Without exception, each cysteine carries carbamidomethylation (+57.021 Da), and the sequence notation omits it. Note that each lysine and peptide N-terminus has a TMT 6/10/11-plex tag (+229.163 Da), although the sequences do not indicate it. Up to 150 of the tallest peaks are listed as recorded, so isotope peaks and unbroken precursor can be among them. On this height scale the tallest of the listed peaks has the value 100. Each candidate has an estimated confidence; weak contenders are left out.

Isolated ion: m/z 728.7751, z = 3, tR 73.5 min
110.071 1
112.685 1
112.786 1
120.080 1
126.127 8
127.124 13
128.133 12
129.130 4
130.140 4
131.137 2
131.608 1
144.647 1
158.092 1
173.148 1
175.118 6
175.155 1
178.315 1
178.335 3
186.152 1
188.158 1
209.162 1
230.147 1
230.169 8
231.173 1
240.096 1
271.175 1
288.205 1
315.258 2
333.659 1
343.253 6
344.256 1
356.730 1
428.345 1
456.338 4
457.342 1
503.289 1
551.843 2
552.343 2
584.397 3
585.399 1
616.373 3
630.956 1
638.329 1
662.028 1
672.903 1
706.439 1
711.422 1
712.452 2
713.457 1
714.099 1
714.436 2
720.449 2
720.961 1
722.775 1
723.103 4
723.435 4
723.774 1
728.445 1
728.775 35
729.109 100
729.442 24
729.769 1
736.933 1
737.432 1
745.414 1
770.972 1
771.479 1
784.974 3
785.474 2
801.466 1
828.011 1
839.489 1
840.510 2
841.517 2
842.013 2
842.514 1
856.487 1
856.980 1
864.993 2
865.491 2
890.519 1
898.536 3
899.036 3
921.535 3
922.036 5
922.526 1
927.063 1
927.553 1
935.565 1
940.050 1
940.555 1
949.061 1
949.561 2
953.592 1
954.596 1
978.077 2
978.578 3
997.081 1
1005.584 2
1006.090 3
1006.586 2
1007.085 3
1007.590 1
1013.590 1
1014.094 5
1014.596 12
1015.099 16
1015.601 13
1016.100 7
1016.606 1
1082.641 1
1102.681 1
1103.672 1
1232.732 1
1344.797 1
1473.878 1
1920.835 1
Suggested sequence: LIQQQLEKELNTLR
Estimated probability: 0.99
Formula: C91[13C]8H172N24[15N]2O28; Calculated mass: 2183.3043 Da; Precursor error: -0.4 ppm; Matched intensity: 45%; Bonds covered: 13 of 13; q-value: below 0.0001; Protein: Signal recognition particle receptor subunit beta (SRPRB, Q9Y5M8); Position in protein: 192-205; Order not shown by the fragments: none
Interpreted peaks: 175.118 (y1 +R), 288.205 (y2 +L), 503.289 (y4 +NT), 616.373 (y5 +L), 745.414 (y6 +E), 1102.681 (y7 +K), 551.843 (y7++), 1344.797 (y9 +LE), 672.903 (y9++), 736.933 (y10++ +Q), 864.993 (y12++ +QQ), 921.535 (y13++ +I), 343.253 (b1 +L), 456.338 (b2 +I), 584.397 (b3 +Q), 712.452 (b4 +Q), 840.510 (b5 +Q), 953.592 (b6 +L), 1082.641 (b7 +E), 720.449 (b8++ +K), 784.974 (b9++ +E), 841.517 (b10++ +L), 898.536 (b11++ +N), 949.061 (b12++ +T), 158.092 (y1-NH3), 271.175 (y2-NH3), 856.487 (y12-NH3++), 940.050 (b12-H2O++), 997.081 (b13-NH3++), 315.258 (a1), 428.345 (a2), 722.775 (parent-H2O+++), 723.103 (parent-NH3+++), 728.775 (parent+++), 714.436 (int KELN), 728.445 (int QLEK), 230.169 (intact tag), 126.127 (tag reporter), 127.124 (tag reporter), 128.133 (tag reporter), 129.130 (tag reporter), 130.140 (tag reporter), 131.137 (tag reporter), 231.173 (intact tag isotope), 344.256 (b1 isotope), 457.342 (b2 isotope), 552.343 (y7++ isotope), 585.399 (b3 isotope), 713.457 (b4 isotope), 723.435 (parent-NH3+++ isotope), 723.774 (parent-NH3+++ 2nd isotope), 737.432 (y10++ isotope), 785.474 (b9++ isotope), 842.013 (b10++ isotope), 842.514 (b10++ 2nd isotope), 865.491 (y12++ isotope), 899.036 (b11++ isotope), 922.036 (y13++ isotope), 940.555 (b12-H2O++ isotope), 949.561 (b12++ isotope), 954.596 (b6 isotope)

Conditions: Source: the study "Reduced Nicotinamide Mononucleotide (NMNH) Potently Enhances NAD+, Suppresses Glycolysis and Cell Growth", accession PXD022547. The sample was prepared from Homo sapiens. Experimental condition: material: cultured cells. Proteolysis was carried out with trypsin. Instrument = Orbitrap Fusion Lumos; fragmentation = HCD.